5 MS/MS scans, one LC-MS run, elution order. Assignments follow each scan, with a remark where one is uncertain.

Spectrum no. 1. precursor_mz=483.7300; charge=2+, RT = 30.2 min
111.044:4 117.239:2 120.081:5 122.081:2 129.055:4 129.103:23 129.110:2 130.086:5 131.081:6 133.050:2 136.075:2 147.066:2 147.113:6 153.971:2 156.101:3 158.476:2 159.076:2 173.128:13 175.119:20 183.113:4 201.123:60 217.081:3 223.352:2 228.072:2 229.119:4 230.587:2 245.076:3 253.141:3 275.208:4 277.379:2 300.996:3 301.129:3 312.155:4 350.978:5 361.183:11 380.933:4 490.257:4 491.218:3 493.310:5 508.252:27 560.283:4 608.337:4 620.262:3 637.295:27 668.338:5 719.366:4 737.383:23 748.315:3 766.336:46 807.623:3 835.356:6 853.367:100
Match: ISQ[Deamidated]EFGER
Match probability: 99%
Runners-up: none found
Elemental formula: C41H63N11O16
Precursor mass error: +0.0 ppm
Labelled peaks: 853.367 y7, 201.123 b2, 766.336 y6, 508.252 y4, 637.295 y5, 175.119 y1, 173.128 a2, 361.183 y3, 835.356 y7-H2O, 120.081 immonium F, 312.155 b3-H2O, 183.113 b2-H2O, 620.262 y5-NH3, 217.081 SQ[Deamidated] internal

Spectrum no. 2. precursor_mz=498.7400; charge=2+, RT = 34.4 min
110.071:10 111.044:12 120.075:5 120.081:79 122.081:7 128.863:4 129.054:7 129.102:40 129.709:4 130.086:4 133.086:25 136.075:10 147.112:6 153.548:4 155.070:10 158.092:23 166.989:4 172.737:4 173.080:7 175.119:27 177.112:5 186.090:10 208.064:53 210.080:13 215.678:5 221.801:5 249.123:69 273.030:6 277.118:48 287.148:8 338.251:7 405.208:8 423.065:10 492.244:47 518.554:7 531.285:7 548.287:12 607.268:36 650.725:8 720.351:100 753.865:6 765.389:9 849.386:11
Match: FELDTSER
Match probability: 65%
Runners-up: [Acetyl]-AYLDSTER (15%)
Labelled peaks under the best match: 720.351 y6, 120.081 immonium F, 249.123 a2, 277.118 b2, 492.244 y4, 607.268 y5, 175.119 y1, 158.092 y1-NH3, 849.386 y7

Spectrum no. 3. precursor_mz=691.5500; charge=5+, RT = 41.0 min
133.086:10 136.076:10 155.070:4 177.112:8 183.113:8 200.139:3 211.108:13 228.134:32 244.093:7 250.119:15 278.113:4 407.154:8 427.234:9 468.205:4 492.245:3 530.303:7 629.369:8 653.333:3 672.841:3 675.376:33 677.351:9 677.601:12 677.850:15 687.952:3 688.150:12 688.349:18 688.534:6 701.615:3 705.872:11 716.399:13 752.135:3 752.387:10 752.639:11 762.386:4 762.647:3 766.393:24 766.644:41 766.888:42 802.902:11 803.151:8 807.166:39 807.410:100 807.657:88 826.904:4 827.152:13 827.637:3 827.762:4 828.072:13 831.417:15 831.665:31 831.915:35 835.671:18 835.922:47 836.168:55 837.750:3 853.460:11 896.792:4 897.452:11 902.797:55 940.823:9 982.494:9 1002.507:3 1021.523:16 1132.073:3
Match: INYGGEIPKSMYVRDQVKTQ[Deamidated]YEHSVQINR
Match probability: 55%
Runners-up: INYGGEIPKSMYVRDQ[Deamidated]VKTQYEHSVQINR (20%); INYGGEIPKSMYVRDQVKTQYEHSVQINR picked at isotope +1 (15%)
Labelled peaks under the best match: 228.134 b2, 688.349 precursor-NH3^5+ iso1, 211.108 b2-NH3, 716.399 y6, 828.072 y20^3+, 688.150 precursor-NH3^5+, 853.460 y7, 136.076 immonium Y, 752.387 y12^2+, 982.494 y8, 940.823 y23^3+, 427.234 y7^2+, 629.369 y5, 530.303 y4, 200.139 a2, 687.952 precursor-H2O^5+

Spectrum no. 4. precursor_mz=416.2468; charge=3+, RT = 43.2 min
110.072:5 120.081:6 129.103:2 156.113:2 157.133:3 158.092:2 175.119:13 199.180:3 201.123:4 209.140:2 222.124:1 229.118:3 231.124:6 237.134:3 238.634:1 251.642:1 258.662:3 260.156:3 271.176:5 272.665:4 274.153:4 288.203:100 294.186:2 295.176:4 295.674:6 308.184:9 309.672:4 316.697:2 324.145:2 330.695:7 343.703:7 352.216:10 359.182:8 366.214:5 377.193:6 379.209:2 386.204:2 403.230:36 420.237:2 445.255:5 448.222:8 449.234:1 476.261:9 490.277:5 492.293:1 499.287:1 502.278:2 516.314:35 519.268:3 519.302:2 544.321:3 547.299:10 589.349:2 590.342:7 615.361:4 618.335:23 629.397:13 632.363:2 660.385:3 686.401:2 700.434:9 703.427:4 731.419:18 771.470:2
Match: [Gln->pyro-Glu]-QKHVAALLDIR
Match probability: 99%
Runners-up: none found
Elemental formula: C56H95N17O15
Precursor mass error: -0.6 ppm
Labelled peaks: 288.203 y2, 403.230 y3, 516.314 y4, 618.335 b6, 731.419 b7, 175.119 y1, 629.397 y5, 547.299 b5, 700.434 y6, 476.261 b4, 359.182 b3-H2O, 590.342 a6, 377.193 b3, 110.072 immonium H, 366.214 b7^2+, 271.176 y2-NH3, 703.427 a7, 309.672 b6^2+, 274.153 b5^2+, 201.123 LD-CO internal, 237.134 HV internal, 229.118 LD internal, 258.662 y4^2+, 771.470 y7, 519.302 a5, 379.209 HVAA internal, 209.140 HV-CO internal, 386.204 y3-NH3, 158.092 y1-NH3, 222.124 b2-H2O, 238.634 b4^2+, 499.287 y4-NH3

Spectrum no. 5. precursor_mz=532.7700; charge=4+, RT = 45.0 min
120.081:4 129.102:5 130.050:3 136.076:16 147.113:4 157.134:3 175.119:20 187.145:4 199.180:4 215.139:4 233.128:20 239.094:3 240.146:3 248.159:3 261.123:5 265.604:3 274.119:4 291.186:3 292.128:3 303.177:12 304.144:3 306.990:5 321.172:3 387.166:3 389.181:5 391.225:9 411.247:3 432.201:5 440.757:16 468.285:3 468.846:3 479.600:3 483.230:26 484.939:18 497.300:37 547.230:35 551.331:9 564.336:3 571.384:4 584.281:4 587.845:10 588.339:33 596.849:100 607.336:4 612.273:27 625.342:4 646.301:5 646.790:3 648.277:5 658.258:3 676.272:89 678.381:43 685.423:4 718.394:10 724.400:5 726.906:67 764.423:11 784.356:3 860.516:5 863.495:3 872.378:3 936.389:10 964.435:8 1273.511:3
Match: RM[Oxidation]QDEPYQALVAELHRR
Match probability: 90%
Runners-up: none found
Elemental formula: C90H146N30O28S
Precursor mass error: -6.3 ppm
Labelled peaks: 596.849 y10^2+, 676.272 b5, 726.906 y12^2+, 678.381 y11^2+, 497.300 y8^2+, 547.230 b4, 588.339 y10-NH3^2+, 612.273 b5-CH4SO, 483.230 b4-CH4SO, 233.128 PY-CO internal, 175.119 y1, 484.939 y12^3+, 440.757 y7^2+, 136.076 immonium Y, 764.423 y6-NH3, 936.389 b7, 587.845 y10-H2O^2+, 718.394 y12-NH3^2+, 391.225 y6^2+, 261.123 PY internal, 389.181 PYQ internal, 432.201 b3, 648.277 a5, 274.119 b4^2+, 658.258 b5-H2O, 265.604 b4-NH3^2+, 291.186 y4^2+, 240.146 b2-CH4SO, 304.144 b2, 387.166 b6^2+, 564.336 y4-NH3, 468.285 y3, 292.128 YQ internal

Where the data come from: The sample originates from Homo sapiens. The digestion used trypsin. These are HCD spectra.